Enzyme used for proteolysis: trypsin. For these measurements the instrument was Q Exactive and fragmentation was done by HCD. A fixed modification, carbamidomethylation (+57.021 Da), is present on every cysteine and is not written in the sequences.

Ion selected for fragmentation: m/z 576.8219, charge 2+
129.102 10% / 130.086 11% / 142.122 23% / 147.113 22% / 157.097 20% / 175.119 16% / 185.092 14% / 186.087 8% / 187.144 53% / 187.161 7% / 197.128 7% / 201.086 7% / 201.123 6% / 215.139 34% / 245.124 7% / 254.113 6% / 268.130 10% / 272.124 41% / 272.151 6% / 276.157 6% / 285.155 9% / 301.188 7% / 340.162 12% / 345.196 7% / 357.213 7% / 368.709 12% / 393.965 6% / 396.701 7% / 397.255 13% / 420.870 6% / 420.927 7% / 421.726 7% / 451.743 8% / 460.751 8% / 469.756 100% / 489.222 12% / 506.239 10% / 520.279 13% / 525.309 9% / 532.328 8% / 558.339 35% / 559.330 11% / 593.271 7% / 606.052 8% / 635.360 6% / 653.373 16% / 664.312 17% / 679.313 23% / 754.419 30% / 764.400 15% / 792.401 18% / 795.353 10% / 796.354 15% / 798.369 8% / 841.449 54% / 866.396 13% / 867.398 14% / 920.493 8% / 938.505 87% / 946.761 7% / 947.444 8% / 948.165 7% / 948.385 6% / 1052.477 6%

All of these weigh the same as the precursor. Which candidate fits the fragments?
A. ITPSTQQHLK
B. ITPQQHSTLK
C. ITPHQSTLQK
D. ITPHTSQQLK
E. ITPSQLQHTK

A, which is ITPSTQQHLK.

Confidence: firm, 99%
Fragment annotation: 147.113 y1, 397.255 y3, 525.309 y4, 653.373 y5, 754.419 y6, 841.449 y7, 938.505 y8, 469.756 y8++, 520.279 y9++, 215.139 b2, 129.102 y1-H2O, 130.086 y1-NH3, 368.709 y6-H2O++, 920.493 y8-H2O, 460.751 y8-H2O++, 197.128 b2-H2O, 187.144 a2, 157.097 int. PS-CO, 185.092 int. PS, 679.313 int. PSTQQH